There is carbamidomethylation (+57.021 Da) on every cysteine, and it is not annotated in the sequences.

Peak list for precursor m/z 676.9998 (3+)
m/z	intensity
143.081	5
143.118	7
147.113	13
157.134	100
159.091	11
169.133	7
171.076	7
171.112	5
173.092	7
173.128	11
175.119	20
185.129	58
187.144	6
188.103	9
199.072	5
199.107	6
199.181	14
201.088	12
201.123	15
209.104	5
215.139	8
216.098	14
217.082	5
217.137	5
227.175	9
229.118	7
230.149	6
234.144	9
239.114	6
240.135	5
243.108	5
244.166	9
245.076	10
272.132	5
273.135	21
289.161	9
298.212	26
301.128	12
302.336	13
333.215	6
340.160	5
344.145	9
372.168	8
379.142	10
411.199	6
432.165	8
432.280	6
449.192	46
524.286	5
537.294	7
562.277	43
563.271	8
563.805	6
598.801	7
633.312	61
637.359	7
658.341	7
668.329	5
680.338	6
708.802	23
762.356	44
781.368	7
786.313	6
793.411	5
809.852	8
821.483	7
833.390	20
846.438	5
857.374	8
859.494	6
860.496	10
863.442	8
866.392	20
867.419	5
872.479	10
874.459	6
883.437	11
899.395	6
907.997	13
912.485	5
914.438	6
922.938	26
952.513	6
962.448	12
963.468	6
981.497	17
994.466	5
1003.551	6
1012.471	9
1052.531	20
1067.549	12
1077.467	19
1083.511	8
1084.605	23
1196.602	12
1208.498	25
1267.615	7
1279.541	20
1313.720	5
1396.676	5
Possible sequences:
1. AILLTTHAMDEAEALCNR - 99%
Share of listed intensity explained: 58%
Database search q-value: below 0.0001
Source protein: ABC transporter family protein (QR46_2440, A0A132NU28)
Position in protein: 940-957
Protein's organism: Giardia duodenalis
Neutral mass: 2027.978 Da
Order not fixed by the main ion series: A1-I2
Identified fragments: 157.134 a(2) | 173.092 internal-EA-CO | 175.119 y(1) | 185.129 b(2) | 187.144 internal-LT-CO | 199.181 internal-IL-CO | 201.088 internal-EA | 209.104 internal-HA | 215.139 internal-LT | 217.082 internal-DE-CO | 227.175 internal-IL | 239.114 internal-TH | 245.076 internal-DE | 272.132 y(2)-NH3 | 289.161 y(2) | 298.212 b(3) | 340.160 internal-TTH | 411.199 internal-TTHA | 432.165 y(3)-NH3 | 449.192 y(3) | 562.277 y(4) | 598.801 b(11) 2+ | 633.312 y(5) | 708.802 y(12) 2+ | 762.356 y(6) | 809.852 y(14) 2+ | 821.483 b(8) | 833.390 y(7) | 866.392 y(15) 2+ | 922.938 y(16) 2+ | 962.448 y(8) | 1067.549 b(10) | 1077.467 y(9) | 1196.602 b(11) | 1208.498 y(10) | 1279.541 y(11) | 1396.676 b(13)

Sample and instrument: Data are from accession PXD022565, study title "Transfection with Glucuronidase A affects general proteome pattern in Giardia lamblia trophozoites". Sample species: Giardia duodenalis assemblage B. Sample conditions: strain: WBC6; material: trophozoites; genotype: wild type (untransfected); medium: modified TYI-S-33. Proteins were digested with trypsin. Measured on Q Exactive HF (HCD).